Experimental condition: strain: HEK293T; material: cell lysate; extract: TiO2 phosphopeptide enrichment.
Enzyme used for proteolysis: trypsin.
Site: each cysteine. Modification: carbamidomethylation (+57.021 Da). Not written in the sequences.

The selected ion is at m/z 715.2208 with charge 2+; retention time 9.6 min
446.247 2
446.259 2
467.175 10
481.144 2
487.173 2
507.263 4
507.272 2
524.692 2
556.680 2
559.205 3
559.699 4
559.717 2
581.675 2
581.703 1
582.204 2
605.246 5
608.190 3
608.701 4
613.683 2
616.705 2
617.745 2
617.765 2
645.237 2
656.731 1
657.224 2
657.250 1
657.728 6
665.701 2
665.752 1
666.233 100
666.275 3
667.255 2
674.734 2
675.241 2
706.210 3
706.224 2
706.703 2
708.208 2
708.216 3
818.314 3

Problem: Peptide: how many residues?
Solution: The peptide is 10 residues long.

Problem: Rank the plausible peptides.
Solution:
- (+42.01)-GDS(+79.97)DDEY(+79.97)DRR	firm

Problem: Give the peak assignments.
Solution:
m/z 666.233: p-H3PO4 2+
m/z 467.175: y6 2+
m/z 608.190: y8 2+
m/z 818.314: y5
m/z 559.205: y8-H3PO4 2+
m/z 706.210: p-H2O 2+
m/z 706.703: p-NH3 2+
m/z 665.701: y9 2+
m/z 524.692: y7 2+
m/z 446.247: y3
m/z 616.705: y9-H3PO4 2+

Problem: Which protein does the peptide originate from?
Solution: Serrate RNA effector molecule homolog (SRRT, Q9BXP5), residues 2 to 11.

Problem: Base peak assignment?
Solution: You are looking at p-H3PO4 2+ at m/z 666.233, which corresponds to the whole peptide after loss of phosphoric acid.

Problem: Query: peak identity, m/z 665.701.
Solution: The signal at m/z 665.701 corresponds to y9 2+, namely the last 9 residues (DSDDEYDRR), charge 2+.

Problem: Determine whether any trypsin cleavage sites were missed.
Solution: Missed cleavages: 1; C-terminal to R9.